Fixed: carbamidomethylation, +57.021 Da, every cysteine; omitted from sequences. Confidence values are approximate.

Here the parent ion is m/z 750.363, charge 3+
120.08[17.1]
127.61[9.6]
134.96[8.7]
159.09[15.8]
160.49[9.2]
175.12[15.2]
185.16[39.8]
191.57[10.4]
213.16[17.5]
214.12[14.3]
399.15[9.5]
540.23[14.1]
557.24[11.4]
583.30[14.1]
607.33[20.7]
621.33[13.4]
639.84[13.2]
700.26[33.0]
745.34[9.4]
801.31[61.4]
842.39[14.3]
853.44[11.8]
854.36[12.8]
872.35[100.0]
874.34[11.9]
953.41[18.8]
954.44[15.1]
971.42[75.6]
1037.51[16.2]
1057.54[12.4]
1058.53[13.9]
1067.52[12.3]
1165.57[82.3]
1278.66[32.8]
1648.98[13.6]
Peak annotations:
ion	m/z
y1	175.12
y4	540.23
y5	700.26
y6	801.31
y7	872.35
y8	971.42
b2	213.16
b5	607.33
b9	1037.51
b10	1165.57
b10++	583.30
b11	1278.66
b11++	639.84
y7-H2O	854.36
y8-H2O	953.41
a2	185.16
imm(F)	120.08
imm(W)	159.09
Possible identities:
1) VIWAHPEFGQIVATCSYDR (confidence 99%)
Modifications: only the fixed ones
Formula: C102H149N27O29S
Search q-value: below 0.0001
Source protein: Nucleoporin SEH1 (npp-18, O45933)
Measured neutral mass: 2248.067 Da

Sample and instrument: The sample was taken from Caenorhabditis elegans. Embryo extracts incubated with GFP-Trap beads, washed, boiled in SDS buffer, SDS-PAGE and in-gel digestion; nanoLC (C18, 73-min gradient) on Orbitrap Exploris 480 with FAIMS Pro (CV -45/-65), DDA, label-free quantification. The sample: material: embryos; treatment: heat stress (26 °C); extract: GFP-Trap immunoprecipitation. Enzymatic digestion was performed using trypsin. Spectra from Orbitrap Exploris 480, fragmentation method HCD.